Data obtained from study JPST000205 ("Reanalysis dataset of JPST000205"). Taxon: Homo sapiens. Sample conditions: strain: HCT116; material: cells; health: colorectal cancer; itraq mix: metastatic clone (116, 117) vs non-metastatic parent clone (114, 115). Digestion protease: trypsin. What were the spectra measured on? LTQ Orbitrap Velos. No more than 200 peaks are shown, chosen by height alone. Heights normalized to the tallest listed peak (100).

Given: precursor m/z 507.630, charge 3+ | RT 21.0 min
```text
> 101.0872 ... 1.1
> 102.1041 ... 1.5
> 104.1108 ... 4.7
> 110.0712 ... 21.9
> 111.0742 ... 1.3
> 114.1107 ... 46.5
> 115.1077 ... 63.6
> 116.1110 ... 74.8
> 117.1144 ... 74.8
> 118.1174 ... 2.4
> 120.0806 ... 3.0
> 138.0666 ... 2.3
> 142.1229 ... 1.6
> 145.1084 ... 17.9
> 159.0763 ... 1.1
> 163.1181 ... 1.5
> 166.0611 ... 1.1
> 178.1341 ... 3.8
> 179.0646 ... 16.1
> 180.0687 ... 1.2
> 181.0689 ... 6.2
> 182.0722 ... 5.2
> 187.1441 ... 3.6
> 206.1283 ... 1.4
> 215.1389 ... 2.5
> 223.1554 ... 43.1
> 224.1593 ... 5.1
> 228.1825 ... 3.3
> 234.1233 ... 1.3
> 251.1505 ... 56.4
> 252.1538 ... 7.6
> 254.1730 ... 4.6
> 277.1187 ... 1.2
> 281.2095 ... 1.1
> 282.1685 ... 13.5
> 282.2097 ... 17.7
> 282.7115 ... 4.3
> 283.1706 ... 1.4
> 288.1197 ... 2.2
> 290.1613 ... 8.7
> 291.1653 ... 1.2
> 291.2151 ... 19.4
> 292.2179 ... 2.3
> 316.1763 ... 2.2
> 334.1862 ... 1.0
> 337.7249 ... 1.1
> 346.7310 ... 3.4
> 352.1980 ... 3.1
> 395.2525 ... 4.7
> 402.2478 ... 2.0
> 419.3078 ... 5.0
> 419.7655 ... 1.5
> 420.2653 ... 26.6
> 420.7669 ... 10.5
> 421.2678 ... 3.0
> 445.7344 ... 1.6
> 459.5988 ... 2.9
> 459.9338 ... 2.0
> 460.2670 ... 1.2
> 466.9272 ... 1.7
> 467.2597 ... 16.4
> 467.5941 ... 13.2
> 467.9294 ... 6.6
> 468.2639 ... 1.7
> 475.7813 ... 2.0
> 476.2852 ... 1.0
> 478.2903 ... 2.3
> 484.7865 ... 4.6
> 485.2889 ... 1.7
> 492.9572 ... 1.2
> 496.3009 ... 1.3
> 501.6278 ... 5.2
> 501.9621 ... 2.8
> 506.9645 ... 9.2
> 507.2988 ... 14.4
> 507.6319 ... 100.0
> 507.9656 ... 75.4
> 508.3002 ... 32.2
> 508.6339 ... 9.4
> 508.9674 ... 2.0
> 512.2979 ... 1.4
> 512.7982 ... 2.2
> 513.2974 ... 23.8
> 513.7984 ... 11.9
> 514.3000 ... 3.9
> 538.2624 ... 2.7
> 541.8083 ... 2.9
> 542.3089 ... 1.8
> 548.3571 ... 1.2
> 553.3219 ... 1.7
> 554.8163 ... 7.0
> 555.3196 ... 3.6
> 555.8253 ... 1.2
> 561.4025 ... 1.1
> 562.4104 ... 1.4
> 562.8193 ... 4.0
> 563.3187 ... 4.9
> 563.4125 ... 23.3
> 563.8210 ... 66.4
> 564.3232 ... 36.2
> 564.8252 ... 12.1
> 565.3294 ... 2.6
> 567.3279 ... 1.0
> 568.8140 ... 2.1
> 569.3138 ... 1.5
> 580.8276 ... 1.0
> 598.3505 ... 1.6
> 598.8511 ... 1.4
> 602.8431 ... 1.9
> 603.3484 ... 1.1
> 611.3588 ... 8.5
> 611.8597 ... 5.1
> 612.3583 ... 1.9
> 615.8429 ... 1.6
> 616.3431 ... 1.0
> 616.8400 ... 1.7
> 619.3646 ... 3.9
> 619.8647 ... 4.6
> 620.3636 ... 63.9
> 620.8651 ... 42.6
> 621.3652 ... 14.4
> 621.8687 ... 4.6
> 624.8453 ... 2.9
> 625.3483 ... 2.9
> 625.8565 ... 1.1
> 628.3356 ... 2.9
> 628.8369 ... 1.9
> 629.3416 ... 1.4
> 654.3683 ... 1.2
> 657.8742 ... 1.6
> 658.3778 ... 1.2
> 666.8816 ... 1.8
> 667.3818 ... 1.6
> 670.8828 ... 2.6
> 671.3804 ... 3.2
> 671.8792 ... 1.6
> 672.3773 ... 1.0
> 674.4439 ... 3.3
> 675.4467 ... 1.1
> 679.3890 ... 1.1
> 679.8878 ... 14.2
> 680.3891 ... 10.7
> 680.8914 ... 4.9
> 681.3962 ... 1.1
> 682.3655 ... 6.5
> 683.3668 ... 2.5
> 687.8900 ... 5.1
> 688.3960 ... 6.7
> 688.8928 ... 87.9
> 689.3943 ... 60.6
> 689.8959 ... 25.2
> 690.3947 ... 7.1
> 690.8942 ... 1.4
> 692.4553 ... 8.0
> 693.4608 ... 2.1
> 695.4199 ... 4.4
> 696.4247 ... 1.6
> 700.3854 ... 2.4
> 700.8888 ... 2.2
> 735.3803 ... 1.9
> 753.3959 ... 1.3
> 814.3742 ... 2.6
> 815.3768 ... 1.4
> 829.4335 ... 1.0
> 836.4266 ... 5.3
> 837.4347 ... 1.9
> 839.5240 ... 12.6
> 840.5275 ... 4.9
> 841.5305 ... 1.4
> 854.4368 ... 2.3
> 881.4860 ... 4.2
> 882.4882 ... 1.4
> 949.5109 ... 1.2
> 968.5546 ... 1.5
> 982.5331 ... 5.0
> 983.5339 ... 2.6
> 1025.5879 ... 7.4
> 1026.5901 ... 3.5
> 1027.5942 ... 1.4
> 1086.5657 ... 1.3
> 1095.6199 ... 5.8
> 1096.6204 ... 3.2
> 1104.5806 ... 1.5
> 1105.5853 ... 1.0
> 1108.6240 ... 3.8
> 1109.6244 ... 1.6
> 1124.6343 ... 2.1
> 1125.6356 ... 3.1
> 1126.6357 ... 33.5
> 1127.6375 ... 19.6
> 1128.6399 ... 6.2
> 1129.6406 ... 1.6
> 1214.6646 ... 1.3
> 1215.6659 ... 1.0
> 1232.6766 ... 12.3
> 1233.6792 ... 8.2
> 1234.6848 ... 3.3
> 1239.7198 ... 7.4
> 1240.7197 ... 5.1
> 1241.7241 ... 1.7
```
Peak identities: 110.07 -> immonium H, 111.07 -> immonium H iso1, 114.11 -> reporter ion, 115.11 -> reporter ion, 116.11 -> reporter ion, 117.11 -> reporter ion, 118.12 -> reporter ion iso1, 120.08 -> immonium F, 145.11 -> whole tag, 159.08 -> int TG, 187.14 -> int LT-CO, 215.14 -> int LT, 254.17 -> a1, 277.12 -> int EF, 282.17 -> b1, 282.21 -> y2 2+, 282.71 -> y2 2+ iso1, 283.17 -> b1 iso1, 288.12 -> int TGE, 291.22 -> y1, 292.22 -> y1 iso1, 337.72 -> y3-H2O 2+, 346.73 -> y3 2+, 395.25 -> b2, 402.25 -> int EK[iTRAQ4plex], 420.27 -> y4 2+, 420.77 -> y4 2+ iso1, 421.27 -> y4 2+ iso2, 475.78 -> y5-H2O 2+, 476.29 -> y5-H2O 2+ iso1, 478.29 -> b3-H2O, 484.79 -> y5 2+, 485.29 -> y5 2+ iso1, 496.30 -> b3, 501.63 -> precursor-H2O 3+, 501.96 -> precursor-H2O 3+ iso1, 507.63 -> precursor 3+, 507.97 -> precursor 3+ iso1, 508.30 -> precursor 3+ iso2, 508.63 -> precursor 3+ iso3, 513.30 -> y6 2+, 513.80 -> y6 2+ iso1, 514.30 -> y6 2+ iso2, 553.32 -> b4, 554.82 -> y7-H2O 2+, 555.32 -> y7-H2O 2+ iso1, 555.83 -> y7-H2O 2+ iso2, 563.41 -> y2, 563.82 -> y7 2+, 564.32 -> y7 2+ iso1, 564.83 -> y7 2+ iso2, 565.33 -> y7 2+ iso3, 611.36 -> y8-H2O 2+, 611.86 -> y8-H2O 2+ iso1, 612.36 -> y8-H2O 2+ iso2, 615.84 -> b8 2+, 616.34 -> b8 2+ iso1, 620.36 -> y8 2+, 620.87 -> y8 2+ iso1, 621.37 -> y8 2+ iso2, 621.87 -> y8 2+ iso3, 654.37 -> a5, 674.44 -> y3-H2O, 675.45 -> y3-H2O iso1, 682.37 -> b5, 683.37 -> b5 iso1, 692.46 -> y3, 693.46 -> y3 iso1, 829.43 -> b6, 839.52 -> y4, 840.53 -> y4 iso1, 841.53 -> y4 iso2, 1025.59 -> y6, 1026.59 -> y6 iso1, 1027.59 -> y6 iso2, 1108.62 -> y7-H2O, 1109.62 -> y7-H2O iso1, 1126.64 -> y7, 1127.64 -> y7 iso1, 1128.64 -> y7 iso2, 1129.64 -> y7 iso3, 1239.72 -> y8, 1240.72 -> y8 iso1, 1241.72 -> y8 iso2
Interpretation: [iTRAQ4plex]-HLTGEFEK[iTRAQ4plex]K[iTRAQ4plex]
Reliability: 99%
Modified residues: an iTRAQ 4-plex tag on the N-terminus, an iTRAQ 4-plex tag on K8 and an iTRAQ 4-plex tag on K9; Elemental formula: C61[13C]9H113N16[15N]3O18; Calculated monoisotopic mass: 1519.8724 Da; Share of listed intensity explained: 64%; Backbone bonds with an ion: 8 of 8; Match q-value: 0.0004